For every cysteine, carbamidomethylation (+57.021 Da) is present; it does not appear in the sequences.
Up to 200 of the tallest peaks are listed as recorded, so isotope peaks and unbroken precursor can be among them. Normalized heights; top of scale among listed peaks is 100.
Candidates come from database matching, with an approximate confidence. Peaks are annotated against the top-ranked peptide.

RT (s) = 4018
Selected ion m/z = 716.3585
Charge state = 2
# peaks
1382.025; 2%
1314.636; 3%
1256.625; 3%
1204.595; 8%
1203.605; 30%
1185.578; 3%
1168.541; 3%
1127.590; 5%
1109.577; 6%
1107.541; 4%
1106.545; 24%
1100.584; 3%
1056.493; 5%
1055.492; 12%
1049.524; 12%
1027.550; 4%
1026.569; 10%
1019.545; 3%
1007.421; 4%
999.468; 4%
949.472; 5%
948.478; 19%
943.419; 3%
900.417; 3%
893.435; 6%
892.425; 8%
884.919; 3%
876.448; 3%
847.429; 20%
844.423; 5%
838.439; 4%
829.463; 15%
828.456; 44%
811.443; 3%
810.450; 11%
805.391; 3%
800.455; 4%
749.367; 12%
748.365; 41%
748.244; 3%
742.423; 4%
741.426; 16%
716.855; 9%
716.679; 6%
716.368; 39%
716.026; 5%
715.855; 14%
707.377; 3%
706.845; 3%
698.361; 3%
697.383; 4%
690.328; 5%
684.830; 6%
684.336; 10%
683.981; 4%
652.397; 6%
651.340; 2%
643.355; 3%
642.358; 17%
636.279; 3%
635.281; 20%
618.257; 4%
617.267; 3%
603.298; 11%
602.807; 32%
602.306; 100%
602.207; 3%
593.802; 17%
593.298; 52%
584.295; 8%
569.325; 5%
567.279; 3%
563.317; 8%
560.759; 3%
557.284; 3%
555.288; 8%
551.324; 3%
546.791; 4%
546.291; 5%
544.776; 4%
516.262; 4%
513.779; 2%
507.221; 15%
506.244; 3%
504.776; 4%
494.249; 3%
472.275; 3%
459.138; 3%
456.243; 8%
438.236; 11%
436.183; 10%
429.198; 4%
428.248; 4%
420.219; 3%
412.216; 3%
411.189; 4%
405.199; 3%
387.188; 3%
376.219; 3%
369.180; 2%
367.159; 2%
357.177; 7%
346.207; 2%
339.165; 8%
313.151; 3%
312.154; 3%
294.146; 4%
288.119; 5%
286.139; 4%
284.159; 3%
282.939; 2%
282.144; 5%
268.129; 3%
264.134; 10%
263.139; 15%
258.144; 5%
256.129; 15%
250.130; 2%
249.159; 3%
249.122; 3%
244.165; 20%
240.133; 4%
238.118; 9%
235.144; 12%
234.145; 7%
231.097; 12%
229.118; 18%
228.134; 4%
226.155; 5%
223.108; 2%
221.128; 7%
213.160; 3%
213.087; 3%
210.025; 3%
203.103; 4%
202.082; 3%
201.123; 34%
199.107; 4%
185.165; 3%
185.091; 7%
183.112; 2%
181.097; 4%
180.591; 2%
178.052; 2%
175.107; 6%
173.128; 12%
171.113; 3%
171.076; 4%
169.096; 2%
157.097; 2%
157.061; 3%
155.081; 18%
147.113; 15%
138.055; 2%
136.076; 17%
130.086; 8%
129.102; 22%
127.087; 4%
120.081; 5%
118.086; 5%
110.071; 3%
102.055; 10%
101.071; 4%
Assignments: 147.113: y1, 436.183: y3, 507.221: y4, 635.281: y5, 748.365: y6, 847.429: y7, 948.478: y8, 1049.524: y9, 1106.545: y10, 1203.605: y11, 602.306: y11^2, 229.118: b2, 129.102: y1-18, 130.086: y1-17, 258.144: y2-18, 617.267: y5-18, 618.257: y5-17, 516.262: y9-18^2, 544.776: y10-18^2, 1185.578: y11-18, 593.298: y11-18^2, 1314.636: y12-18, 567.279: b6-18, 201.123: a2, 127.087: int(PG-28), 155.081: int(PG), 175.107: int(TT-28), 185.091: int(TT-18), 185.165: int(VL-28), 203.103: int(TT), 213.160: int(VL), 238.118: int(PGT-18), 256.129: int(PGT), 357.177: int(PGTT), 456.243: int(PGTTV), 569.325: int(PGTTVL), 101.071: imm(Q), 102.055: imm(E), 593.802: y11-18^2+i, 602.807: y11^2+i, 636.279: y5+i, 749.367: y6+i, 1107.541: y10+i
Match: VEPGTTVLQACEK, probability 99%
Mods: only the fixed ones
Molecular formula: C60H102N16O22S
Calculated mass: 1430.7075 Da
Explained intensity: 48%
Protein: NADH-ubiquinone oxidoreductase 75 kDa subunit, mitochondrial (NDUFS1, P28331)
Specificity: one end was not made by the enzyme
Order not shown by the fragments: V1-E2, C11-E12

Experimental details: The sample was prepared from Homo sapiens. Conditions of this sample: material: brain; extract: sarkosyl-insoluble fraction; method: label-free LC-MS/MS, Q Exactive Plus. Proteins were proteolysed with trypsin. For these spectra the fragmentation method was HCD.